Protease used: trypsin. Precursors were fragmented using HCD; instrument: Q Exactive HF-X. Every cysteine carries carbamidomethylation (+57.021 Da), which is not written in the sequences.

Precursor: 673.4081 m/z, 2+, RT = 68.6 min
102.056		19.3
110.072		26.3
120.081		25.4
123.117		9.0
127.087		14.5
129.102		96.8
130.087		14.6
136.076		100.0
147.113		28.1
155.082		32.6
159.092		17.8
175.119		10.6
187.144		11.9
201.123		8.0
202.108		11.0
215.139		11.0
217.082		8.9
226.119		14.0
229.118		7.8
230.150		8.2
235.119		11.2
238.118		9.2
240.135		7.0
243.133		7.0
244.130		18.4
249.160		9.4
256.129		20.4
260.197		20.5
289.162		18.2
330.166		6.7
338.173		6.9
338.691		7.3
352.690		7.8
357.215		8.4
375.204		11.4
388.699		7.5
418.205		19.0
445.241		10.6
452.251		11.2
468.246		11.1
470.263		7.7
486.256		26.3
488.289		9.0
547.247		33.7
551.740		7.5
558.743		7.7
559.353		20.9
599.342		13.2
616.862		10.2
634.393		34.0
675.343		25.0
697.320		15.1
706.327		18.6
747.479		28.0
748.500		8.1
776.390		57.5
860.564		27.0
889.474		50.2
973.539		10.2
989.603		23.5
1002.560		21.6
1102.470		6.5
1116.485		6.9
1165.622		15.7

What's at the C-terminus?
K, that is, lysine.

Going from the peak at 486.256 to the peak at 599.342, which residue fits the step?
The gap is 113.086, which matches leucine or isoleucine (L/I), residue mass 113.084.

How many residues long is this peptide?
A total of 12 residues.

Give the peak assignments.
102.06 -> imm. E; 120.08 -> imm. F; 129.10 -> y1-H2O; 130.09 -> y1-NH3; 147.11 -> y1; 201.12 -> a2; 229.12 -> b2; 260.20 -> y2; 357.22 -> b3; 375.20 -> internal-LGGF; 468.25 -> b4-H2O; 486.26 -> b4; 559.35 -> y10 2+; 599.34 -> b5; 616.86 -> y11 2+; 634.39 -> y6; 747.48 -> y7; 860.56 -> y8; 973.54 -> b9; 989.60 -> y9

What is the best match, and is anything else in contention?
1. IDKELLGGFIIK [99%]

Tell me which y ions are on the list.
y1, y2, y6, y7, y8, y9, y10 and y11.

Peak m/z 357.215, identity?
At m/z 357.215: b3, corresponding to the first 3 residues (IDK), charge 1+.

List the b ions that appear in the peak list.
b2, b3, b4, b5 and b9.